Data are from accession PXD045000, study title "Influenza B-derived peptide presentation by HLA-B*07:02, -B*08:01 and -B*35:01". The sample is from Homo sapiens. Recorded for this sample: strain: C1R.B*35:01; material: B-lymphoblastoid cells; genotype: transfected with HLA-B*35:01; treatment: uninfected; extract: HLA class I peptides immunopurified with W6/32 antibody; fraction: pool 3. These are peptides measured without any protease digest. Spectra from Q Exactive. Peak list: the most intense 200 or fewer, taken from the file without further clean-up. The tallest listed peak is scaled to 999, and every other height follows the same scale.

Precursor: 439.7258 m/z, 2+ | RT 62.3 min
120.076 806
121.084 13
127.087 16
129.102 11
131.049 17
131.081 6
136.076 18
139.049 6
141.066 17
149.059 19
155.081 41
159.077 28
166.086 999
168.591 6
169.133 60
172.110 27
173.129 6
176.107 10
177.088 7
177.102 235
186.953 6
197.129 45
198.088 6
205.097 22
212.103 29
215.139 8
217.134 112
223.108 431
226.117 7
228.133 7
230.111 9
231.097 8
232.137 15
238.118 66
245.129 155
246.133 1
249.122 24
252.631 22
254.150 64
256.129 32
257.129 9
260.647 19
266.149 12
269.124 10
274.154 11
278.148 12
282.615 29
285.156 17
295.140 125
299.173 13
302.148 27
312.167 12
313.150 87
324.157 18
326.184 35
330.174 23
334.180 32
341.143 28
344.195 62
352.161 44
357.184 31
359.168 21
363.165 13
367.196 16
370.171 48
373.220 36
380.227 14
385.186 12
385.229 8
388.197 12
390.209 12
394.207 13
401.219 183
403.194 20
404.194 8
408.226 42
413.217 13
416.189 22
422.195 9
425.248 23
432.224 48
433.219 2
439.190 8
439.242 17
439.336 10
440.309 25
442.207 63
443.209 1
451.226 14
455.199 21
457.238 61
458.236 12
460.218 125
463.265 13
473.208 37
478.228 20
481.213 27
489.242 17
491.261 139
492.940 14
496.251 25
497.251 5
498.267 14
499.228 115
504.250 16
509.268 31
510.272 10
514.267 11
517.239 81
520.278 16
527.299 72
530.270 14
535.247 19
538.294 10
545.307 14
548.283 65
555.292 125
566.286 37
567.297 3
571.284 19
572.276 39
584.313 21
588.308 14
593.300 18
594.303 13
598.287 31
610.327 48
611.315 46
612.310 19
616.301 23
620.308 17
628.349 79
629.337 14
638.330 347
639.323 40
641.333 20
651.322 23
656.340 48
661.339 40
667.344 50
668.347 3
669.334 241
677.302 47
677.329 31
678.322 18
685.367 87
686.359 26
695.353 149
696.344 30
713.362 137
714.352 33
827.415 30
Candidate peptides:
1. FPVGPGTGF: 98%
Modifications: none
Elemental formula: C43H59N9O11
Precursor mass error: +4.1 ppm
Cleavages seen: 7 of 8
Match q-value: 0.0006
From protein: Derlin-1 (DERL1, Q9BUN8)
Protein positions: 62-70
Annotation: 166.086 is y1, 223.108 is y2, 638.330 is b7-H2O, 401.219 is b4, 245.129 is b2, 695.353 is b8-H2O, 713.362 is b8, 555.292 is b6, 460.218 is y5-H2O, 217.134 is a2, 685.367 is a8, 313.150 is int. GPGT, 517.239 is y6-H2O, 628.349 is a7, 527.299 is a6, 238.118 is int. PGT-H2O, 254.150 is int. PVG, 344.195 is b3, 169.133 is int. PV-CO, 656.340 is b7, 197.129 is int. PV, 408.226 is int. PVGPG, 155.081 is int. GP, 373.220 is a4, 326.184 is b3-H2O, 256.129 is int. PGT, 212.103 is int. GPG, 159.077 is int. GT, 205.097 is y2-H2O, 478.228 is y5, 535.247 is y6, 324.157 is y3, 141.066 is int. GT-H2O, 127.087 is int. GP-CO, 498.267 is b5, 363.165 is y4-H2O, 257.129 is int. PGT M+1, 131.081 is int. GT-CO, 246.133 is b2 M+1